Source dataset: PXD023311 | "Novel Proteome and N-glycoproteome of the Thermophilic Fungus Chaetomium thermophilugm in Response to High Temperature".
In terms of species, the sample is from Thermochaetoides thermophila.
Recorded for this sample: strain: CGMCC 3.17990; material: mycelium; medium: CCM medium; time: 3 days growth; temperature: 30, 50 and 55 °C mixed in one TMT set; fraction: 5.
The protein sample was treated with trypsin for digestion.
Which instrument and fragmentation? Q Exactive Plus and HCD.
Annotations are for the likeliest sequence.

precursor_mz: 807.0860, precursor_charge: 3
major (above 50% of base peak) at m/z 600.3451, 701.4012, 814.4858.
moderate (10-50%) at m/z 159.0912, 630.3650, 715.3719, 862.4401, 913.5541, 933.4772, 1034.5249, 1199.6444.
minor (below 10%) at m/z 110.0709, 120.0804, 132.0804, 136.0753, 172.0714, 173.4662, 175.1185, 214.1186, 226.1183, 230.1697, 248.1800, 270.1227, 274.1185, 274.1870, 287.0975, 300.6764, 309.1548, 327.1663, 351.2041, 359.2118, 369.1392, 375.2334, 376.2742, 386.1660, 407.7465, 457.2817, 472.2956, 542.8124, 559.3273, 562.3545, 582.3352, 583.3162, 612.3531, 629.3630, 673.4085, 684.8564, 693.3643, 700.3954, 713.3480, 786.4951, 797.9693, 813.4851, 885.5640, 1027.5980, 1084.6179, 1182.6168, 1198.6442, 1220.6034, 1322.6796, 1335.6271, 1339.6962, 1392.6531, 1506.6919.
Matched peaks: {"y1 +R": 175.1185, "y2 +V": 274.1870, "y3 +T": 375.2334, "y5 +PQ": 600.3451, "y5(2+)": 300.6764, "y6 +D": 715.3719, "y7 +F": 862.4401, "y8 +A": 933.4772, "y9 +T": 1034.5249, "y10 +W": 1220.6034, "y11 +D": 1335.6271, "y12 +G": 1392.6531, "y13 +N": 1506.6919, "b1 +[+229.1629]-E": 359.2118, "b2 +L": 472.2956, "b3 +S": 559.3273, "b4 +A": 630.3650, "b5 +A": 701.4012, "b6 +L": 814.4858, "b7 +V": 913.5541, "b8 +N": 1027.5980, "b9 +G": 1084.6179, "b10 +D": 1199.6444, "y5-18": 582.3352, "y5-17": 583.3162, "b4-18": 612.3531, "b10-17": 1182.6168, "a5": 673.4085, "a6": 786.4951, "a7": 885.5640, "internal NG": 172.0714, "internal VN": 214.1186, "internal PQ": 226.1183, "internal NGD": 287.0975, "internal PQT-18": 309.1548, "internal PQT": 327.1663, "internal VNGD": 386.1660, "immonium F": 120.0804, "immonium W": 159.0912, "intact tag": 230.1697}
Peptide: [+229.1629]-ELSAALVNGDWTAFDPQTVR
Conf.: 0.99
Other contenders: none found
Modified residues: a TMT 6/10/11-plex tag on the N-terminus; Molecular formula: C105[13C]4H168N27[15N]O34; Calculated monoisotopic mass: 2418.2382 Da; Mass error: -0.9 ppm; Intensity explained: 89%; From protein: Putative calcium ion binding protein (CTHT_0009800, G0S0F1); Species: Chaetomium thermophilum; Precursor neutral mass: 2418.236 Da